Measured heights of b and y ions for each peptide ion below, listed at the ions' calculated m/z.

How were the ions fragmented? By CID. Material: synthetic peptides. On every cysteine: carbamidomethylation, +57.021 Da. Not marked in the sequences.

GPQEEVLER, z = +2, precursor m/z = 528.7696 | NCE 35
155.081 3 b2
175.119 12 y1
283.140 9 b3
304.162 42 y2
412.183 24 b4
417.246 67 y3
451.733 19 y7^2
500.259 24 y8^2
516.314 56 y4
541.225 13 b5
640.294 26 b6
645.357 63 y5
753.378 27 b7
774.399 100 y6
882.420 18 b8
902.458 32 y7

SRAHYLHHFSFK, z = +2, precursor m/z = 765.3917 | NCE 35
244.140 7 b2
294.181 7 y2
315.178 2 b3
364.696 3 b6^2
381.213 27 y3
401.703 2 y6^2
433.225 2 b7^2
452.236 14 b4
501.754 33 b8^2
528.282 44 y4
539.777 1 y8^2
575.289 38 b9^2
608.307 1 y9^2
615.300 21 b5
618.805 29 b10^2
643.825 6 y10^2
665.341 47 y5
692.339 61 b11^2
728.384 55 b6
802.399 30 y6
865.443 100 b7
915.484 13 y7
1002.502 50 b8
1078.547 10 y8
1149.570 39 b9
1215.606 3 y9
1236.602 4 b10
1286.643 8 y10
1383.671 2 b11

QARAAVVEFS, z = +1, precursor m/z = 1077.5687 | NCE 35
356.204 4 b3
427.241 4 b4
481.229 5 y4
498.278 4 b5
580.298 8 y5
597.347 5 b6
651.335 3 y6
696.415 12 b7
825.458 96 b8
878.473 17 y8
949.510 6 y9
972.526 100 b9

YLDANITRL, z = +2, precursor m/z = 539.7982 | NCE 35
277.155 30 b2
288.203 9 y2
389.251 35 y3
392.182 18 b3
401.725 1 y7^2
458.267 2 y8^2
463.219 8 b4
474.251 44 b8^2
502.335 19 y4
577.262 5 b5
616.378 24 y5
687.415 17 y6
690.346 9 b6
791.393 3 b7
802.442 100 y7
915.526 3 y8
947.495 3 b8

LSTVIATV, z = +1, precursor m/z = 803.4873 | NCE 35
401.239 29 b4
403.255 15 y4
502.324 6 y5
514.324 73 b5
585.361 96 b6
603.371 15 y6
686.408 100 b7

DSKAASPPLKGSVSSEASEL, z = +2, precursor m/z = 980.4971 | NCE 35
348.177 2 y3
402.198 5 b4
419.214 3 y4
473.235 11 b5
498.280 1 b10^2
526.790 2 b11^2
547.272 2 y11^2
548.256 1 y5
560.267 25 b6
570.306 2 b12^2
619.841 4 b13^2
635.288 5 y6
652.341 3 y13^2
657.320 4 b7
663.357 3 b14^2
700.867 4 y14^2
706.873 2 b15^2
722.320 6 y7
744.383 3 y15^2
754.373 6 b8
771.394 11 b16^2
779.902 2 y16^2
806.912 23 b17^2
815.420 4 y17^2
821.389 4 y8
850.429 29 b18^2
867.457 13 b9
879.468 12 y18^2
908.421 5 y9
914.950 84 b19^2
922.984 96 y19^2
965.442 11 y10
995.552 14 b10
1052.573 4 b11
1093.537 22 y11
1139.605 7 b12
1206.621 5 y12
1238.674 22 b13
1303.674 12 y13
1325.706 15 b14
1400.727 100 y14
1412.738 5 b15
1487.759 27 y15
1541.781 7 b16
1558.796 12 y16
1612.818 2 b17
1629.833 10 y17

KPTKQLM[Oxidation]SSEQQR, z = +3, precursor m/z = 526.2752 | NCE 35
175.119 1 y1
226.155 2 b2
303.178 1 y2
327.203 1 b3
422.241 2 b7^2
431.236 4 y3
441.193 2 y7^2
455.298 2 b4
465.758 2 b8^2
497.735 2 y8^2
509.273 6 b9^2
560.279 4 y4
561.764 1 y9^2
573.795 2 b10^2
625.812 3 y10^2
647.311 4 y5
676.335 10 y11^2
696.440 1 b6
724.862 100 y12^2
734.343 10 y6
881.378 2 y7
994.462 1 y8

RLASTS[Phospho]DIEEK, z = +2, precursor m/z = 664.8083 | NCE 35
270.192 6 b2
276.155 17 y2
317.158 1 y5^2
341.230 6 b3
405.198 31 y3
406.171 4 b7^2
428.262 3 b4
462.713 100 b8^2
518.282 52 y4
529.309 4 b5
530.216 1 y9^2
591.756 1 b10^2
633.309 15 y5
696.308 2 b6
800.307 3 y6
811.335 11 b7
924.419 9 b8
988.387 3 y8
1053.461 16 b9
1059.424 7 y9
1182.504 7 b10

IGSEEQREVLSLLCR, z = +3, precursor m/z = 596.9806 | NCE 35
281.163 1 y4^2
324.679 2 y5^2
335.150 18 y2
381.221 10 y6^2
387.187 2 b4
400.698 3 b7^2
448.234 78 y3
465.220 15 b8^2
495.276 2 y8^2
514.754 80 b9^2
516.230 3 b5
561.318 31 y4
571.296 49 b10^2
573.327 7 y9^2
614.812 17 b11^2
637.356 14 y10^2
644.289 2 b6
648.350 100 y5
671.354 19 b12^2
701.877 15 y11^2
727.896 14 b13^2
761.434 70 y6
766.398 12 y12^2
800.390 4 b7
807.911 3 b14^2
809.914 56 y13^2
838.425 71 y14^2
860.502 4 y7
929.432 3 b8
1028.501 18 b9
1141.585 2 b10
1228.617 1 b11

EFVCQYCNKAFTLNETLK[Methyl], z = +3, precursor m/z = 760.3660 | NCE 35
274.213 2 y2
277.118 4 b2
309.676 1 y5^2
375.260 4 y3
376.187 4 b3
416.742 6 y7^2
490.277 13 y8^2
504.303 13 y4
525.795 4 y9^2
536.217 5 b4
589.843 9 y10^2
615.258 7 b9^2
618.346 41 y5
646.864 10 y11^2
650.776 21 b10^2
664.276 5 b5
724.310 100 b11^2
726.879 35 y12^2
731.430 51 y6
774.834 6 b12^2
808.411 29 y13^2
827.339 5 b6
831.376 8 b13^2
832.477 51 y7
872.440 23 y14^2
888.398 7 b14^2
952.456 61 y15^2
979.546 52 y8
987.370 7 b7
1001.990 39 y16^2
1003.443 9 b16^2
1050.583 12 y9
1059.985 5 b17^2
1075.524 3 y17^2
1101.413 6 b8
1229.508 1 b9
1292.721 1 y11
1300.545 4 b10

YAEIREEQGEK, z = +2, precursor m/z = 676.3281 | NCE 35
235.108 14 b2
276.155 3 y2
333.177 20 y3
364.150 18 b3
461.235 26 y4
477.234 2 b4
494.757 100 y8^2
510.243 1 b8^2
538.754 3 b9^2
559.278 26 y9^2
590.278 20 y5
594.796 23 y10^2
603.275 7 b10^2
633.336 18 b5
719.321 16 y6
762.378 26 b6
875.422 22 y7
891.421 90 b7
988.506 24 y8
1019.479 54 b8
1076.501 26 b9
1117.548 20 y9
1188.585 8 y10
1205.543 100 b10